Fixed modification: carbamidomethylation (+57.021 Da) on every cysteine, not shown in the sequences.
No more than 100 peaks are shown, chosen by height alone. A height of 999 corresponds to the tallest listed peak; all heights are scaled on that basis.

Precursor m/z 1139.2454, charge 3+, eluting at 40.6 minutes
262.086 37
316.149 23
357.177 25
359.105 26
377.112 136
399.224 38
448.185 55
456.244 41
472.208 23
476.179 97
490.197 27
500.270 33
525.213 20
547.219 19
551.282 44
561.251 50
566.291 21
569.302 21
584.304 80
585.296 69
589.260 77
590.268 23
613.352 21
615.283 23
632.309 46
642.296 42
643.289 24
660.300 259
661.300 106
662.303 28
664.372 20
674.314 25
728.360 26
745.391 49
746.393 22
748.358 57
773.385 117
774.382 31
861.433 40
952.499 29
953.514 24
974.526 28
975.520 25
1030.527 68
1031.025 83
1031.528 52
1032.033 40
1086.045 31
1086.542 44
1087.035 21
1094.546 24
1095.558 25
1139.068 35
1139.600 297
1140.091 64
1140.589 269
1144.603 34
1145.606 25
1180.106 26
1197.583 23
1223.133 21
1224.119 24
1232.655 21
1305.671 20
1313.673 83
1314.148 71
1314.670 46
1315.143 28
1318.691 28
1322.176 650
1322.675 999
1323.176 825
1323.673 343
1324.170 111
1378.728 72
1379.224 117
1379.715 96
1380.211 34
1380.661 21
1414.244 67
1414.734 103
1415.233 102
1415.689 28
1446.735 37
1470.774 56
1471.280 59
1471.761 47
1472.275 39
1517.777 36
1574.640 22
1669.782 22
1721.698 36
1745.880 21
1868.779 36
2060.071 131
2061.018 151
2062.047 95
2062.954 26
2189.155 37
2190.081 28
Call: CTDVLAIPTSAVQPSMNLAQSSAVLLYLCHR
Match confidence: near certain, 99%
Alternatives: none
Calculated mass: 3414.7098 Da | Mass error: +1.3 ppm | Explained intensity: 73% | Backbone bonds with an ion: 17 of 30 | From protein: RNA methyltransferase, TrmH family (MXAN_2082, Q1DAL2) | Residues: 130-160 | Order not fixed by the main ion series: C1-T2, P8-T9, S10-V12, P14-L18, S21-V24, C29-R31
Marked peaks: b2+ = 262.086 | int(TDV) = 316.149 | int(PTSA) = 357.177 | b3-H2O+ = 359.105 | b3+ = 377.112 | int(DVLA) = 399.224 | a4+ = 448.185 | int(PTSAV) = 456.244 | y3+ = 472.208 | b4+ = 476.179 | int(PTSAVQ) = 584.304 | y4+ = 585.296 | b5+ = 589.260 | b5+ isotope = 590.268 | a6+ = 632.309 | b6-H2O+ = 642.296 | b6+ = 660.300 | b6+ isotope = 661.300 | b6+ 2nd isotope = 662.303 | a7+ = 745.391 | a7+ isotope = 746.393 | y5+ = 748.358 | b7+ = 773.385 | b7+ isotope = 774.382 | y6+ = 861.433 | y7+ = 974.526 | y18++ = 1030.527 | y18++ isotope = 1031.025 | y18++ 2nd isotope = 1031.528 | y18++ 3rd isotope = 1032.033 | y19-NH3++ = 1086.045 | y19-NH3++ isotope = 1086.542 | y19-NH3++ 2nd isotope = 1087.035 | y19++ = 1094.546 | y22++ = 1223.133 | y24-NH3++ = 1313.673 | y11+ = 1318.691 | y24++ = 1322.176 | y24++ isotope = 1322.675 | y24++ 2nd isotope = 1323.176 | y24++ 3rd isotope = 1323.673 | y25++ = 1378.728 | y25++ isotope = 1379.224 | y25++ 2nd isotope = 1379.715 | y25++ 3rd isotope = 1380.211 | y26++ = 1414.244 | y26++ isotope = 1414.734 | y26++ 2nd isotope = 1415.233 | y12+ = 1446.735 | y27++ = 1470.774 | y27++ isotope = 1471.280 | y13+ = 1517.777 | y18+ = 2060.071

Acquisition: This one is from Myxococcus xanthus DK 1622. Sample conditions: strain: DK1622 background; material: cells. For digestion, trypsin was used. Instrument and fragmentation method: Orbitrap Exploris 480, HCD.